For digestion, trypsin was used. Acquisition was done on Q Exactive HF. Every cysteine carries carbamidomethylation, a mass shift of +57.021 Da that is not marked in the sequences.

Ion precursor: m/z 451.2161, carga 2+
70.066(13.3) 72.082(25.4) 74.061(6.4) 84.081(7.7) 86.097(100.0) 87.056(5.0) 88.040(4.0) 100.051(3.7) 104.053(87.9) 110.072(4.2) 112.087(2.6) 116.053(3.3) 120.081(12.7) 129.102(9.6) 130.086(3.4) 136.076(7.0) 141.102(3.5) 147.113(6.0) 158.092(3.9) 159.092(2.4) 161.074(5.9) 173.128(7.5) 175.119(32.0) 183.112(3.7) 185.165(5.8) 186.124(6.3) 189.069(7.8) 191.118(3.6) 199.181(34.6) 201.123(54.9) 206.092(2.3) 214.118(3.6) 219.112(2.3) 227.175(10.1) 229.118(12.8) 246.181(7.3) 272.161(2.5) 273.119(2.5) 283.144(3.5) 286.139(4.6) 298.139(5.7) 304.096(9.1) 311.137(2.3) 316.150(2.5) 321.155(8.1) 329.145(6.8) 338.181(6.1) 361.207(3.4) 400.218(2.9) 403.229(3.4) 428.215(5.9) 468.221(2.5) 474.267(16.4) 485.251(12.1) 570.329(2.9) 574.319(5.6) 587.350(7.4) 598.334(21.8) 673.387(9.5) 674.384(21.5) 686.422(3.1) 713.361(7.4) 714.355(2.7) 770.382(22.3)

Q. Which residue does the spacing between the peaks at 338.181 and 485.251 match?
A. With a residue mass of 147.068, phenylalanine (F) matches the gap of 147.070.

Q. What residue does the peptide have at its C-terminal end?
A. R, arginine.

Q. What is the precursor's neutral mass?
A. (m/z − 1.00728) × 2 = 900.418 Da.

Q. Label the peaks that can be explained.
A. 175.119 -> y1 +R, 338.181 -> y2 +Y, 485.251 -> y3 +F, 598.334 -> y4 +L, 713.361 -> y5 +D, 770.382 -> y6 +G, 189.069 -> b2 +MG, 304.096 -> b3 +D, 158.092 -> y1-NH3, 321.155 -> y2-NH3, 468.221 -> y3-NH3, 161.074 -> a2, 201.123 -> int(DL-CO), 229.118 -> int(DL), 283.144 -> int(FY-CO), 286.139 -> int(GDL), 311.137 -> int(FY), 86.097 -> immonium L/I, 88.040 -> immonium D, 104.053 -> immonium M, 112.087 -> immonium R-NH3, 120.081 -> immonium F, 136.076 -> immonium Y

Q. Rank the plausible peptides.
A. MGDLFYR
Match probability: 99%

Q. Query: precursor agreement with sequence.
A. The theoretical value, m/z 451.2155, yields a relative error of +1.4 ppm.

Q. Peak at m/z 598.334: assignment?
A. You are looking at y4 at m/z 598.334, which corresponds to the last 4 residues (LFYR), charge 1+.